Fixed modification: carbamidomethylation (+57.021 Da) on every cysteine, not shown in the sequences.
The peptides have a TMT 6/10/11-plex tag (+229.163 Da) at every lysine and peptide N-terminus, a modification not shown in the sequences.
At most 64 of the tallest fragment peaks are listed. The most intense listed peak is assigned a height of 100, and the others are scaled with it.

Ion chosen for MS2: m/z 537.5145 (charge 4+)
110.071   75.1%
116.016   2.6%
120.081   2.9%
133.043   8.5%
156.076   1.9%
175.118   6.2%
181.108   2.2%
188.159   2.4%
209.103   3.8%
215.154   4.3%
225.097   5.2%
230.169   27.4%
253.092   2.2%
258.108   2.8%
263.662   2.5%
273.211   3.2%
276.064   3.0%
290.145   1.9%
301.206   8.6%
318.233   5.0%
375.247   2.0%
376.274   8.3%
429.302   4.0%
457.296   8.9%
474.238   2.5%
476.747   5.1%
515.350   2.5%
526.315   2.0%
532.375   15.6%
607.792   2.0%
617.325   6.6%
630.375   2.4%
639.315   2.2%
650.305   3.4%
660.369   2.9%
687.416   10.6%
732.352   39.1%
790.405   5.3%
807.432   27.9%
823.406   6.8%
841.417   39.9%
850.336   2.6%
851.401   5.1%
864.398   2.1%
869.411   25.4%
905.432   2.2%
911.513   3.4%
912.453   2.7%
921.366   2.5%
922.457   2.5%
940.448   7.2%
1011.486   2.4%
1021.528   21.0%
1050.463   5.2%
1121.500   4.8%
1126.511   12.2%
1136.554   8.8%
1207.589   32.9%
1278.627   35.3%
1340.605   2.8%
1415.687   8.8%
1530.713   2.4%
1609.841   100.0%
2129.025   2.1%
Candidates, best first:
* NICDHAADVDCDRK	99%
Modified residues: only the fixed ones; Molecular formula: C81[13C]8H145N25[15N]2O30S2; Precursor mass error: -0.6 ppm; Matched intensity: 69%; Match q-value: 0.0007; Observed mass: 2146.029 Da; Order not shown by the fragments: N1-I2, C11-D12
Peak annotations:
110.071  Imm-H
133.043  Imm-C(cam)
181.108  internal HA-CO
209.103  internal HA
225.097  internal DH-CO
230.169  tag ion
253.092  internal DH
258.108  internal AAD
276.064  internal CD
376.274  y1
429.302  a2
457.296  b2
515.350  y2-NH3
532.375  y2
617.325  b3
630.375  y3-NH3
732.352  b4
790.405  y4-NH3
807.432  y4
841.417  a5
851.401  b5-H2O
869.411  b5
905.432  y5-NH3
912.453  a6
922.457  y5
940.448  b6
1011.486  b7
1021.528  y6
1126.511  b8
1136.554  y7
1207.589  y8
1278.627  y9
1340.605  b10
1415.687  y10
1530.713  y11

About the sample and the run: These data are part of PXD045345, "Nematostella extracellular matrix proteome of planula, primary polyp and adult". Biological source: Nematostella vectensis. The sample: material: decellularized mesoglea (extracellular matrix). Digestion protease: trypsin. Acquisition was done on Q Exactive.